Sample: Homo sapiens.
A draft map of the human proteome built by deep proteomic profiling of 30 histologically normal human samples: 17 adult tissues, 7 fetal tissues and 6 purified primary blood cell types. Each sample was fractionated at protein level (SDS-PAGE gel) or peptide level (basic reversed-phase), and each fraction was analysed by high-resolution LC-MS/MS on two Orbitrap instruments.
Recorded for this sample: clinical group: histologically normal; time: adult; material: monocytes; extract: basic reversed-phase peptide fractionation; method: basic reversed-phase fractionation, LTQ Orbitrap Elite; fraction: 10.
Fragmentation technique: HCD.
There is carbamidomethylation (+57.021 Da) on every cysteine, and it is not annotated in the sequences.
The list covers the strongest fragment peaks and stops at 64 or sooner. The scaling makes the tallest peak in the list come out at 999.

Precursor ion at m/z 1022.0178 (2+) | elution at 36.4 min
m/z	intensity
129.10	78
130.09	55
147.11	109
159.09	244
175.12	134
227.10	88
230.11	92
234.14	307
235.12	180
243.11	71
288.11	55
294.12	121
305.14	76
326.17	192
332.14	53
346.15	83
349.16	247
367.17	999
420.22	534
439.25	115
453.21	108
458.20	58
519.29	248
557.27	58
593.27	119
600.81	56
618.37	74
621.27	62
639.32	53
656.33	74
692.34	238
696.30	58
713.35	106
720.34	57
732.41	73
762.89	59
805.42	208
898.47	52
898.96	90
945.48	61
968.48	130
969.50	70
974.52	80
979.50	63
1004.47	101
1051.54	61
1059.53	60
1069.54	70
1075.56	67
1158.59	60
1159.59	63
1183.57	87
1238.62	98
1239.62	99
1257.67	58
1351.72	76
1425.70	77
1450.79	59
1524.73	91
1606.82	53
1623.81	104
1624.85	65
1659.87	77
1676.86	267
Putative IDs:
1. TQHPEVIYTNQNVVWSK (high)
Calculated mass: 2042.0221 Da
Intensity explained: 79%
Bond coverage: 14 of 16
Taxon: Homo sapiens
Residues whose order the peaks leave open: T1-Q2, P4-E5
Fragment ions:
| m/z | ion |
|---|---|
| 147.11 | y(1) |
| 234.14 | y(2) |
| 420.22 | y(3) |
| 519.29 | y(4) |
| 618.37 | y(5) |
| 732.41 | y(6) |
| 974.52 | y(8) |
| 1075.56 | y(9) |
| 1238.62 | y(10) |
| 1351.72 | y(11) |
| 1450.79 | y(12) |
| 1676.86 | y(14) |
| 230.11 | b(2) |
| 367.17 | b(3) |
| 593.27 | b(5) |
| 692.34 | b(6) |
| 805.42 | b(7) |
| 968.48 | b(8) |
| 1069.54 | b(9) |
| 1183.57 | b(10) |
| 656.33 | b(11)++ |
| 1425.70 | b(12) |
| 713.35 | b(12)++ |
| 1524.73 | b(13) |
| 762.89 | b(13)++ |
| 1623.81 | b(14) |
| 129.10 | y(1)-H2O |
| 130.09 | y(1)-NH3 |
| 1659.87 | y(14)-NH3 |
| 898.47 | y(15)-H2O++ |
| 898.96 | y(15)-NH3++ |
| 349.16 | b(3)-H2O |
| 1051.54 | b(9)-H2O |
| 227.10 | int PE |
| 235.12 | int HP |
| 243.11 | int NQ |
| 326.17 | int PEV |
| 439.25 | int PEVI |
| 458.20 | int TNQN |
| 159.09 | W immonium |
| 1239.62 | y(10) iso1 |